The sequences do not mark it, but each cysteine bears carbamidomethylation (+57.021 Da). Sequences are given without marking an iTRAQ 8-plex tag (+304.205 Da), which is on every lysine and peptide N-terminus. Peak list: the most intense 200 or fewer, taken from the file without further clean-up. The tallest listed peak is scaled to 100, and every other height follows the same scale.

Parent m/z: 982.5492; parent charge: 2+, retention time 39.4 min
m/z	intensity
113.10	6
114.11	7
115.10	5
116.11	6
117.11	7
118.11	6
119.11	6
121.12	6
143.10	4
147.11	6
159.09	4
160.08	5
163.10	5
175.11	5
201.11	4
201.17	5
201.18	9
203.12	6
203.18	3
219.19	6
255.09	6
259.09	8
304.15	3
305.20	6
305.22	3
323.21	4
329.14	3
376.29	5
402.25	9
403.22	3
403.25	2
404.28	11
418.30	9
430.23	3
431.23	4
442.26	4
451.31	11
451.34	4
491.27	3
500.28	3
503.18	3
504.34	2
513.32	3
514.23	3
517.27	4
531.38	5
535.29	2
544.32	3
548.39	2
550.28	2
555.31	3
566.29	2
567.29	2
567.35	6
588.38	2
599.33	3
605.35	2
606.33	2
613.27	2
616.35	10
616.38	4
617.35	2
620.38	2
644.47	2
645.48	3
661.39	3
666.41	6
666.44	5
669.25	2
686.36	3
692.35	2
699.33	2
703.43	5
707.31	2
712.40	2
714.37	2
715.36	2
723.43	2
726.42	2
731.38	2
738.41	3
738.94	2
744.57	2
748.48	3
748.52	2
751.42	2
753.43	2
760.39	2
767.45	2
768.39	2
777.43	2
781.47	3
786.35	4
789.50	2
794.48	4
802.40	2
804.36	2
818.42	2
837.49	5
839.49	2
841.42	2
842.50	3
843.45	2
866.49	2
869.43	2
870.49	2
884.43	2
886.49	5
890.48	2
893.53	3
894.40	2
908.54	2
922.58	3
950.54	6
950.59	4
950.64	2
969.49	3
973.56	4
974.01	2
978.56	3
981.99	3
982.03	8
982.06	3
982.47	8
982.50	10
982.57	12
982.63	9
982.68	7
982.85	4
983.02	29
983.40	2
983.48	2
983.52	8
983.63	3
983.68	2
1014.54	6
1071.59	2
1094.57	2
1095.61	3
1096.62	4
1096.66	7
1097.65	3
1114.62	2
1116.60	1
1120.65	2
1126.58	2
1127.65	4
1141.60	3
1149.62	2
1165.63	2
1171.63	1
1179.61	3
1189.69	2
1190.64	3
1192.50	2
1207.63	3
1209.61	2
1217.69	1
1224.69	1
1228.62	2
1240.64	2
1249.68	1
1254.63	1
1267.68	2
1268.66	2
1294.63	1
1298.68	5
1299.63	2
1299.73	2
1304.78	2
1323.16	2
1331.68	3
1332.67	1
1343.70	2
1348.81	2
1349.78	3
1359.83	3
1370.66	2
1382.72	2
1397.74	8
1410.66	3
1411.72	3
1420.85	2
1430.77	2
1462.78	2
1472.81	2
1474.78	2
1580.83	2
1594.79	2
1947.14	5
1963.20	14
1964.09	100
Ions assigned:
| m/z | ion |
|---|---|
| 113.10 | reporter |
| 114.11 | reporter |
| 115.10 | reporter |
| 116.11 | reporter |
| 117.11 | reporter |
| 118.11 | reporter |
| 119.11 | reporter |
| 121.12 | reporter |
| 159.09 | immonium W |
| 305.22 | intact tag |
| 376.29 | a(1) |
| 402.25 | y(3) |
| 403.25 | y(3)+i |
| 404.28 | b(1) |
| 517.27 | y(4) |
| 567.35 | b(2) |
| 616.35 | y(5) |
| 617.35 | y(5)+i |
| 666.41 | b(3) |
| 723.43 | b(4) |
| 731.38 | y(6) |
| 837.49 | b(5) |
| 974.01 | p-NH3²⁺ |
| 1298.68 | y(11) |
| 1331.68 | b(9)-NH3 |
| 1332.67 | b(9)-NH3+i |
| 1397.74 | y(12) |
| 1430.77 | b(10)-NH3 |
Candidate sequences: {"VYVGNLPWDVDNIR": "high"}
Mods: only the fixed ones
Calculated mass: 1963.0470 Da
Cleavages seen: 9 of 13
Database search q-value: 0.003
Source protein: RRM domain-containing protein (Ahy_B01g054087, A0A445AT93)
Location: 233-246
Measured neutral mass: 1963.084 Da
Residues the ladder does not order: L6-W8, N12-R14

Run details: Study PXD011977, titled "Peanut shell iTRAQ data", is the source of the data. The biological source of the sample is Arachis hypogaea. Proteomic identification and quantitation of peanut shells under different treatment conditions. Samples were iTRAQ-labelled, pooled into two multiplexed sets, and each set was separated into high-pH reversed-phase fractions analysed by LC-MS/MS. The sample: run type: fraction series; material: shell; extract: high-pH reversed-phase peptide fraction; itraq channels: mixed treatment conditions. Cleavage enzyme: trypsin. The instrument used was TripleTOF 5600.